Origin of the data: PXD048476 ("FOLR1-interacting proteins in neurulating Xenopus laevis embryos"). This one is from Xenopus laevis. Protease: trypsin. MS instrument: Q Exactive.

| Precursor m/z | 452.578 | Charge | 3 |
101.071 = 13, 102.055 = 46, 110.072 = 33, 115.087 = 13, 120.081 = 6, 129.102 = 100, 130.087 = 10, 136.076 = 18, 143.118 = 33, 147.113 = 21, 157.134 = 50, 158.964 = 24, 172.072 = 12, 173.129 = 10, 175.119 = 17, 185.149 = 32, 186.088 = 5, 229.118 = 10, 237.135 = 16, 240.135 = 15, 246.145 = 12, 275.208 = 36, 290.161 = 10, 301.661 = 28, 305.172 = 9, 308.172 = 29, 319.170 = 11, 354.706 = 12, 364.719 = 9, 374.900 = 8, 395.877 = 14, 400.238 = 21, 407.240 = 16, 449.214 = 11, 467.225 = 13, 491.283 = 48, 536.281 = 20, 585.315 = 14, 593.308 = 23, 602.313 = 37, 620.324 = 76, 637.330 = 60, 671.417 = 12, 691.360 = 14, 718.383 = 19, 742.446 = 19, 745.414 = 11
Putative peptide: GIHVETVESEKK (prob. 99%)
Modifications: none
Chemical formula: C58H98N16O21
Monoisotopic mass: 1354.7092 Da
Explained intensity: 67%
Backbone bonds with an ion: 9 of 11
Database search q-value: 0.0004
Ions assigned: 147.113 is y1+, 275.208 is y2+, 491.283 is y4+, 246.145 is y4++, 620.324 is y5+, 593.308 is y10++, 395.877 is y10+++, 308.172 is b3+, 407.240 is b4+, 536.281 is b5+, 637.330 is b6+, 319.170 is b6++, 129.102 is y1-H2O+, 130.087 is y1-NH3+, 602.313 is y5-H2O+, 301.661 is y5-H2O++, 290.161 is b3-H2O+, 718.383 is b7-H2O+, 143.118 is a2+, 229.118 is int. VE, 237.135 is int. HV, 467.225 is int. HVET, 102.055 is Imm-E, 110.072 is Imm-H